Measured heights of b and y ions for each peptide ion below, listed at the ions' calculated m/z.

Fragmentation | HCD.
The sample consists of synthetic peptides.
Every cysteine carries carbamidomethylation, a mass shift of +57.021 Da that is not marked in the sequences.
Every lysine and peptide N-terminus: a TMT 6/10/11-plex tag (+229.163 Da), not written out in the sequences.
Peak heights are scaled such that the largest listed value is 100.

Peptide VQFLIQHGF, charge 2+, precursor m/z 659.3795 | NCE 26
223.108 1 y(2)
329.239 3 b(1)
360.167 37 y(3)
457.297 3 b(2)
488.225 8 y(4)
548.329 52 b(7)^2
576.840 51 b(8)^2
601.309 4 y(5)
604.366 8 b(3)
717.450 27 b(4)
830.534 43 b(5)
861.462 1 y(7)
958.592 100 b(6)
989.520 2 y(8)

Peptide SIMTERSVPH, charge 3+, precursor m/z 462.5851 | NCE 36
156.077 71 y(1)
253.130 35 y(2)
298.169 3 y(5)^2
317.202 8 b(1)
430.286 38 b(2)
474.263 49 b(6)^2
517.779 100 b(7)^2
561.327 17 b(3)
567.313 82 b(8)^2
615.839 10 b(9)^2
662.374 5 b(4)
724.374 1 y(6)
791.417 6 b(5)
825.421 5 y(7)
956.462 3 y(8)

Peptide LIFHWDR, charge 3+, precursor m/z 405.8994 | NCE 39
175.119 54 y(1)
290.146 14 y(2)
307.146 8 y(4)^2
343.254 100 b(1)
456.338 58 b(2)
476.225 38 y(3)
603.407 13 b(3)
613.284 12 y(4)
760.353 4 y(5)
873.437 1 y(6)

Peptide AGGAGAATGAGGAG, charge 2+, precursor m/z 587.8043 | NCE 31
147.076 24 y(2)
204.098 12 y(3)
261.119 22 y(4)
332.156 7 y(5)
358.229 2 b(2)
389.178 10 y(6)
415.250 5 b(3)
490.226 10 y(7)
543.309 22 b(5)
614.346 78 b(6)
685.383 100 b(7)
786.431 49 b(8)
843.452 34 b(9)
914.489 37 b(10)
971.511 20 b(11)
1028.532 12 b(12)

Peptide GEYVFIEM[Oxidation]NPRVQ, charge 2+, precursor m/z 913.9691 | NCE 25
416.234 50 b(2)
499.299 50 y(4)
678.366 100 b(4)
825.434 50 b(5)
840.935 50 b(12)^2

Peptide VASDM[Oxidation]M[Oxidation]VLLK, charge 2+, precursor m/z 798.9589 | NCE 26
329.239 77 b(1)
376.276 100 y(1)
400.276 48 b(2)
487.308 18 b(3)
489.360 35 y(2)
602.335 86 b(4)
602.444 34 y(3)
701.512 16 y(4)
896.406 7 b(6)
995.583 20 y(6)
1108.558 17 b(8)
1197.642 20 y(8)
1221.642 24 b(9)
1268.679 31 y(9)